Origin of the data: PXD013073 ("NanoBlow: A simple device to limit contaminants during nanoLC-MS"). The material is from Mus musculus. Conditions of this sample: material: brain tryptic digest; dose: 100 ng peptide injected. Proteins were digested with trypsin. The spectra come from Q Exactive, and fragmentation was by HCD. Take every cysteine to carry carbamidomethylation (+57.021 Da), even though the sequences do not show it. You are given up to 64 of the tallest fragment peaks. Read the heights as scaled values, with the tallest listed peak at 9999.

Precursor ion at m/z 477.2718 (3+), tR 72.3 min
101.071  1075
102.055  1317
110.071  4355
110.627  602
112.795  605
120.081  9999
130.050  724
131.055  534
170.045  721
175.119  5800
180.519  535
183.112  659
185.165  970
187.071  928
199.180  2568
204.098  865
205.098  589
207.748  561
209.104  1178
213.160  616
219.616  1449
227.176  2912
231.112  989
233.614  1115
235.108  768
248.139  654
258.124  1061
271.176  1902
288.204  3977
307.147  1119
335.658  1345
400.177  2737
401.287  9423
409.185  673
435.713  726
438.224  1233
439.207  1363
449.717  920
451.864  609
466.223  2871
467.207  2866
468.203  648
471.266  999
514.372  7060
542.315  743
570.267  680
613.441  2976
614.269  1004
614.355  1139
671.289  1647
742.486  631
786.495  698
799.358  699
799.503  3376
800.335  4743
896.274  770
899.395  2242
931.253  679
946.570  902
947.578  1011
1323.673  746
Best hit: QFAHFGEVILIR (firm)
Modifications: none
Formula: C68H104N18O16
Error: +4.1 ppm
Intensity explained: 83%
Bond coverage: 9 of 11
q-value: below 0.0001
From protein: Synaptojanin-1 (Synj1, Q8CHC4)
Stretches of unproven order: Q1-A3
Matched peaks: 175.119 -> y1; 288.204 -> y2; 401.287 -> y3; 514.372 -> y4; 613.441 -> y5; 742.486 -> y6; 799.503 -> y7; 946.570 -> y8; 542.315 -> y9++; 409.185 -> b7++; 271.176 -> y2-NH3; 258.124 -> b2-H2O; 466.223 -> b4-H2O; 467.207 -> b4-NH3; 233.614 -> b4-H2O++; 614.269 -> b5-NH3; 307.147 -> b5-H2O++; 671.289 -> b6-NH3; 335.658 -> b6-H2O++; 799.358 -> b7-H2O; 800.335 -> b7-NH3; 400.177 -> b7-H2O++; 899.395 -> b8-NH3; 449.717 -> b8-H2O++; 101.071 -> a1; 248.139 -> a2; 471.266 -> p-H2O+++; 185.165 -> VI-CO internal; 187.071 -> GE internal; 199.180 -> IL-CO internal; 205.098 -> FG internal; 209.104 -> AH internal; 213.160 -> VI internal; 227.176 -> IL internal; 102.055 -> imm E; 110.071 -> imm H; 120.081 -> imm F; 947.578 -> y8 M+1